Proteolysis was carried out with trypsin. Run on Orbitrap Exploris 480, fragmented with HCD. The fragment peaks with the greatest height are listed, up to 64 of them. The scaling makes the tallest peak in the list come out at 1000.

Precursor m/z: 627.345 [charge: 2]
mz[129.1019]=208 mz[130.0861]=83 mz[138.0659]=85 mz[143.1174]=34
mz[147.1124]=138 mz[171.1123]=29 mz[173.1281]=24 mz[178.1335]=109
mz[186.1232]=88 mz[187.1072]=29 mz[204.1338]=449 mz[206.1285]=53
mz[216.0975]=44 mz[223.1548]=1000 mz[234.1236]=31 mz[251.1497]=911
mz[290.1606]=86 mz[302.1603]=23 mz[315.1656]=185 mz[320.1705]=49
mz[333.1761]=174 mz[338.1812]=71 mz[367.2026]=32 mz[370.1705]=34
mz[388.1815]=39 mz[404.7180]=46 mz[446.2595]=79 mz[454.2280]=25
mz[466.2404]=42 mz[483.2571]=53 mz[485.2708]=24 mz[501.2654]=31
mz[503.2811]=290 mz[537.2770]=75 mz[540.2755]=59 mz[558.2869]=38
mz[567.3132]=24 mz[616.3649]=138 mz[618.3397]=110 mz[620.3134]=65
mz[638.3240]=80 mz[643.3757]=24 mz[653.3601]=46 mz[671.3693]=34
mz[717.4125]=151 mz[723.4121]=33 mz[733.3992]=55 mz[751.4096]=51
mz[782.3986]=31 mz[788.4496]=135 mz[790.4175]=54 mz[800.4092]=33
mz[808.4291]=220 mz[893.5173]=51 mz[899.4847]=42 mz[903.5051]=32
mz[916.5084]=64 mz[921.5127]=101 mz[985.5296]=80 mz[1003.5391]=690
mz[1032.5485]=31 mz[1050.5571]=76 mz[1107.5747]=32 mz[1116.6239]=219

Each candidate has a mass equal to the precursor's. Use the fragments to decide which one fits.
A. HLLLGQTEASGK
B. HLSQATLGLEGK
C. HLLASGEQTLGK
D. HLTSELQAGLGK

B, HLSQATLGLEGK. b and y ions that find a matching peak: 7 for A, 22 for B, 9 for C and 7 for D.

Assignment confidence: 0.99
Assigned peaks: 129.1019 y_1-H2O; 130.0861 y_1-NH3; 143.1174 int LG-CO; 147.1124 y_1; 171.1123 int LG; 186.1232 y_2-H2O; 187.1072 y_2-NH3; 204.1338 y_2; 216.0975 int SQ; 223.1548 a_2; 251.1497 b_2; 315.1656 y_3-H2O; 320.1705 b_3-H2O; 333.1761 y_3; 338.1812 b_3; 367.2026 b_7-H2O^2; 388.1815 int SQAT; 404.7180 b_8^2; 446.2595 y_4; 466.2404 b_4; 485.2708 y_5-H2O; 503.2811 y_5; 537.2770 b_5; 616.3649 y_6; 618.3397 precursor-H2O^2; 620.3134 b_6-H2O; 638.3240 b_6; 717.4125 y_7; 723.4121 a_7; 733.3992 b_7-H2O; 751.4096 b_7; 788.4496 y_8; 790.4175 b_8-H2O; 808.4291 b_8; 893.5173 a_9; 899.4847 y_9-NH3; 903.5051 b_9-H2O; 916.5084 y_9; 921.5127 b_9; 985.5296 y_10-H2O; 1003.5391 y_10; 1032.5485 b_10-H2O; 1050.5571 b_10; 1107.5747 b_11; 1116.6239 y_11